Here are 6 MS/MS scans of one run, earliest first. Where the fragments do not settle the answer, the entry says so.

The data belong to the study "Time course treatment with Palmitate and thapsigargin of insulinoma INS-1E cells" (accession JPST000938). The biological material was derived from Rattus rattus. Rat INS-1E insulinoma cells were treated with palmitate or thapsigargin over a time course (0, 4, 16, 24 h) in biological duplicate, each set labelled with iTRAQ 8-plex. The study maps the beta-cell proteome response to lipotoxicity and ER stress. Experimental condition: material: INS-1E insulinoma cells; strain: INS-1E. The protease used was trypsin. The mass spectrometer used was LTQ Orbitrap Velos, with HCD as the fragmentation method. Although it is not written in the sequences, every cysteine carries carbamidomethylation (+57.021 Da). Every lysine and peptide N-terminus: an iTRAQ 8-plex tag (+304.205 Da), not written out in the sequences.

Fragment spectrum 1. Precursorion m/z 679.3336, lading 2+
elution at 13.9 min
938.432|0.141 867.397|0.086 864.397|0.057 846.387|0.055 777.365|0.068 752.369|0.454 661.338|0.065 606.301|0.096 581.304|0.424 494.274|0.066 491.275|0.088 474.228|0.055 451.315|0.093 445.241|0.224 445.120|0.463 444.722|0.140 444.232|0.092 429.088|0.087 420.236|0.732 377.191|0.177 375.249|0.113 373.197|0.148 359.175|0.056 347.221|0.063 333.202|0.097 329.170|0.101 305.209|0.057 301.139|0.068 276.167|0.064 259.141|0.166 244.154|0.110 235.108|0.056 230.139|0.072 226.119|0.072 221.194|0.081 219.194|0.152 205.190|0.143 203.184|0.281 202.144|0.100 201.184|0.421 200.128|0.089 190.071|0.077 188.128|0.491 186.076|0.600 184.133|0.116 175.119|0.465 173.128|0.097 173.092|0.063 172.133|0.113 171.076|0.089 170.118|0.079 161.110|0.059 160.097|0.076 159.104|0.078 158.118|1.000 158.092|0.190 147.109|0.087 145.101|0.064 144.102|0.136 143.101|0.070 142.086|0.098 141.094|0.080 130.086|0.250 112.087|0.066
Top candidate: DAN(deam)GNSFATR
Confidence: very strong
Backbone bonds with an ion: 7 of 9
Order not fixed by the main ion series: G4-N5, F7-A8
Peak annotations: 112.087 -> R-NH3 immonium | 158.092 -> y1-NH3 | 175.119 -> y1 | 259.141 -> y2-NH3 | 276.167 -> y2 | 305.209 -> intact tag | 420.236 -> b1 | 491.275 -> b2 | 494.274 -> y4 | 581.304 -> y5 | 606.301 -> b3 | 752.369 -> y7 | 777.365 -> b5 | 846.387 -> b6-H2O | 864.397 -> b6 | 867.397 -> y8 | 938.432 -> y9

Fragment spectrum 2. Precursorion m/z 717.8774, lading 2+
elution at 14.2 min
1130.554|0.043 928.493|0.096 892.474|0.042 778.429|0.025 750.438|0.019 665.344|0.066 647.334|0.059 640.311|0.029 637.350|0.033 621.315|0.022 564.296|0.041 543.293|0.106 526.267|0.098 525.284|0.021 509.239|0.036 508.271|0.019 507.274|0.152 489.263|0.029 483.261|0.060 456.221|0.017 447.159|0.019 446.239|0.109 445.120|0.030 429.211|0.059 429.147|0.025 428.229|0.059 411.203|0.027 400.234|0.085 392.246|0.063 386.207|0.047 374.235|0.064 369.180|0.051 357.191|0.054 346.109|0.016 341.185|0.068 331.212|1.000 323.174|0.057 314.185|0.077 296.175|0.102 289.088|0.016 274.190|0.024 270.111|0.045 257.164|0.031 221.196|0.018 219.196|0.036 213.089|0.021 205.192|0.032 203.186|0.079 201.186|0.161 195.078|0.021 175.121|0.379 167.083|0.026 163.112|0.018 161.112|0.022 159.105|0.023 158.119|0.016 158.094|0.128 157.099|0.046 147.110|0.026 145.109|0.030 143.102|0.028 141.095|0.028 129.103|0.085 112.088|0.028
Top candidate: SDGTLNPN(deam)GVR
Confidence: very strong
Backbone bonds with an ion: 10 of 10
Order not fixed by the main ion series: none
Peak annotations: 112.088 -> R-NH3 immonium | 129.103 -> internal GV-CO | 157.099 -> internal GV | 158.094 -> y1-NH3 | 175.121 -> y1 | 213.089 -> internal PN(deam) | 257.164 -> y2-NH3 | 270.111 -> internal PN(deam)G | 274.190 -> y2 | 314.185 -> y3-NH3 | 331.212 -> y3 | 369.180 -> internal PN(deam)GV | 386.207 -> internal GTLN | 392.246 -> b1 | 428.229 -> y4-H2O | 429.211 -> y4-NH3 | 446.239 -> y4 | 489.263 -> b2-H2O | 507.274 -> b2 | 508.271 -> b2 iso1 | 526.267 -> y5-NH3 | 543.293 -> y5 | 564.296 -> b3 | 637.350 -> a4 | 640.311 -> y6-NH3 | 647.334 -> b4-H2O | 665.344 -> b4 | 750.438 -> a5 | 778.429 -> b5 | 892.474 -> b6 | 928.493 -> y9

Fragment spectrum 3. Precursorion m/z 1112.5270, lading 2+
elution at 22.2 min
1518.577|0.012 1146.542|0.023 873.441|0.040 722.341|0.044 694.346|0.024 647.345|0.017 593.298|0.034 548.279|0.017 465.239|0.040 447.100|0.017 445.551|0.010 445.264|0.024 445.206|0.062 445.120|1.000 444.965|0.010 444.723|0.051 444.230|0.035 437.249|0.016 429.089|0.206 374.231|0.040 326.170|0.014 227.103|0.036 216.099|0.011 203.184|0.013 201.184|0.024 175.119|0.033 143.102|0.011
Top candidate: CQEIQN(deam)GSEPEVSASQR
Confidence: strong
Backbone bonds with an ion: 8 of 16
Order not fixed by the main ion series: I4-N6, G7-E9, P10-E11, S13-Q16
Peak annotations: 175.119 -> y1 | 437.249 -> a1 | 465.239 -> b1 | 548.279 -> y5 | 593.298 -> b2 | 647.345 -> y6 | 694.346 -> a3 | 722.341 -> b3 | 873.441 -> y8 | 1146.542 -> y11

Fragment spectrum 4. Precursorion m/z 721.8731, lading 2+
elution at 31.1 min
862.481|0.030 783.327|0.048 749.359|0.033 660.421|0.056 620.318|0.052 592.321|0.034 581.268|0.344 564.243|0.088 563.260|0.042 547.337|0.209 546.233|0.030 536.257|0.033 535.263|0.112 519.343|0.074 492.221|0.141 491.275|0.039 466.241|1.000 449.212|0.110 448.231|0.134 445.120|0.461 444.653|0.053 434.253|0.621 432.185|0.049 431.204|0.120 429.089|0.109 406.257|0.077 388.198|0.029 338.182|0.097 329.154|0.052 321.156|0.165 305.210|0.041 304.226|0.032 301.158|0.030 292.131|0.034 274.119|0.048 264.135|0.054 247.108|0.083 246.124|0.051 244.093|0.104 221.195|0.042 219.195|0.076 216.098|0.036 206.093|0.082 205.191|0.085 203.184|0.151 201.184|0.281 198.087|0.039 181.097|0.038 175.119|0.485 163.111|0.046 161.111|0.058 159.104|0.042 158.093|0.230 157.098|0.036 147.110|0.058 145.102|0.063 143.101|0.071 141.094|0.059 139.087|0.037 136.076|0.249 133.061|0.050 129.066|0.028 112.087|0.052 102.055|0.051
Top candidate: ELISDN(deam)QYR
Confidence: very strong
Backbone bonds with an ion: 7 of 8
Order not fixed by the main ion series: S4-D5
Peak annotations: 102.055 -> E immonium | 112.087 -> R-NH3 immonium | 136.076 -> Y immonium | 158.093 -> y1-NH3 | 175.119 -> y1 | 216.098 -> internal N(deam)Q-CO | 244.093 -> internal N(deam)Q | 264.135 -> internal QY-CO | 292.131 -> internal QY | 305.210 -> intact tag | 321.156 -> y2-NH3 | 338.182 -> y2 | 406.257 -> a1 | 434.253 -> b1 | 448.231 -> y3-H2O | 449.212 -> y3-NH3 | 466.241 -> y3 | 519.343 -> a2 | 547.337 -> b2 | 563.260 -> y4-H2O | 564.243 -> y4-NH3 | 581.268 -> y4 | 660.421 -> b3 | 783.327 -> y6 | 862.481 -> b5

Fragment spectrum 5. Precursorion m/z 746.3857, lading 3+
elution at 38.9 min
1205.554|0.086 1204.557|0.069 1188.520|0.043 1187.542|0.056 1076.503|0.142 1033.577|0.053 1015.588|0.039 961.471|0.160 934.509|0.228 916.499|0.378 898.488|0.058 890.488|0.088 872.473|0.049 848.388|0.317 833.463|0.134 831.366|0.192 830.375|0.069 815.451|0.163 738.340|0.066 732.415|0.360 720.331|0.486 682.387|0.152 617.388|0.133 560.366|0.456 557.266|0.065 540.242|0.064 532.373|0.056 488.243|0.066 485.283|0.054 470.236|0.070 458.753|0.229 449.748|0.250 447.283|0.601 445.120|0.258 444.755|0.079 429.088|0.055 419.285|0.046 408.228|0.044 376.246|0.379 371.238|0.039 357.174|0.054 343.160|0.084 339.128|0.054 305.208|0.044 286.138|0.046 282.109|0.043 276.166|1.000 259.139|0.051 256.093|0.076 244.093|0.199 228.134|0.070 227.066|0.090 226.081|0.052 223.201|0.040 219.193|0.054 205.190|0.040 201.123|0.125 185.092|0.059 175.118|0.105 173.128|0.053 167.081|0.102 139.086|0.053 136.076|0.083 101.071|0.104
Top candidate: AAIGDTTVQDIQYS(-h2o)PDTR
Confidence: moderate
Other contenders: AAIGDTTVQDIQYSPD(-h2o)TR (very weak)
Peak annotations, taking the likeliest candidate: 101.071 -> Q immonium | 136.076 -> Y immonium | 139.086 -> internal S(-h2o)P-CO | 167.081 -> internal S(-h2o)P | 173.128 -> internal TV-CO | 175.118 -> y1 | 201.123 -> internal TV | 228.134 -> internal VQ | 244.093 -> internal QD | 259.139 -> y2-NH3 | 276.166 -> y2 | 282.109 -> internal S(-h2o)PD | 286.138 -> internal IGD | 305.208 -> intact tag | 343.160 -> internal VQD | 357.174 -> internal QDI | 376.246 -> b1 | 419.285 -> a2 | 447.283 -> b2 | 470.236 -> y4-H2O | 488.243 -> y4 | 532.373 -> a3 | 540.242 -> y5-NH3 | 557.266 -> y5 | 560.366 -> b3 | 617.388 -> b4 | 720.331 -> y6 | 732.415 -> b5 | 815.451 -> b6-H2O | 830.375 -> y7-H2O | 831.366 -> y7-NH3 | 833.463 -> b6 | 848.388 -> y7 | 916.499 -> b7-H2O | 934.509 -> b7 | 961.471 -> y8 | 1033.577 -> b8 | 1076.503 -> y9 | 1187.542 -> y10-NH3 | 1204.557 -> y10 | 1205.554 -> y10 iso1

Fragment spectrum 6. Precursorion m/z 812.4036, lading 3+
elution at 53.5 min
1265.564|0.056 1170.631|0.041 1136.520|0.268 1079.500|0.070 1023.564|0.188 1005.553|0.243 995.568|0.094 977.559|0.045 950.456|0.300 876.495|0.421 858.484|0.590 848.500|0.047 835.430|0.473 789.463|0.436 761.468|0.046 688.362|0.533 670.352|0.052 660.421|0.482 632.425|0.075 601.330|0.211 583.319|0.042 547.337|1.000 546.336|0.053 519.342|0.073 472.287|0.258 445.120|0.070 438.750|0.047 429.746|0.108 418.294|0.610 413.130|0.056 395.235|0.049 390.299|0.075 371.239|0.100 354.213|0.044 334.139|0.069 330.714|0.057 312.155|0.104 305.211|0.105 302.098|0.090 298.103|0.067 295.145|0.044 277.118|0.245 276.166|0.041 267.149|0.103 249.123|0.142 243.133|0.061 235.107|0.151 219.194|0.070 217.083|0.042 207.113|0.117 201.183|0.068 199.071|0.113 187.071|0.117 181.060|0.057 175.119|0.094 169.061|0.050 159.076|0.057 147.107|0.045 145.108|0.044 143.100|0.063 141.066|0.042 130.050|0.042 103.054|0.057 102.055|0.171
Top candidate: IEIESFFEGEDFSETLT(-h2o)R
Confidence: weak
Other contenders: IEIESFFEGEDFSET(-h2o)LTR (very weak)
Peak annotations, taking the likeliest candidate: 102.055 -> E immonium | 159.076 -> internal EG-CO | 169.061 -> internal EG-H2O | 175.119 -> y1 | 187.071 -> internal EG | 199.071 -> internal ES-H2O | 207.113 -> internal SF-CO | 217.083 -> internal ES | 235.107 -> internal SF | 243.133 -> internal EI | 249.123 -> internal FE-CO | 267.149 -> internal FF-CO | 277.118 -> internal FE | 295.145 -> internal FF | 302.098 -> internal GED | 305.211 -> intact tag | 334.139 -> internal FEG | 354.213 -> y3-NH3 | 371.239 -> y3 | 390.299 -> a1 | 418.294 -> b1 | 472.287 -> y4 | 519.342 -> a2 | 547.337 -> b2 | 583.319 -> y5-H2O | 601.330 -> y5 | 632.425 -> a3 | 660.421 -> b3 | 670.352 -> y6-H2O | 688.362 -> y6 | 761.468 -> a4 | 789.463 -> b4 | 835.430 -> y7 | 848.500 -> a5 | 858.484 -> b5-H2O | 876.495 -> b5 | 950.456 -> y8 | 995.568 -> a6 | 1005.553 -> b6-H2O | 1023.564 -> b6 | 1079.500 -> y9 | 1136.520 -> y10 | 1170.631 -> b7 | 1265.564 -> y11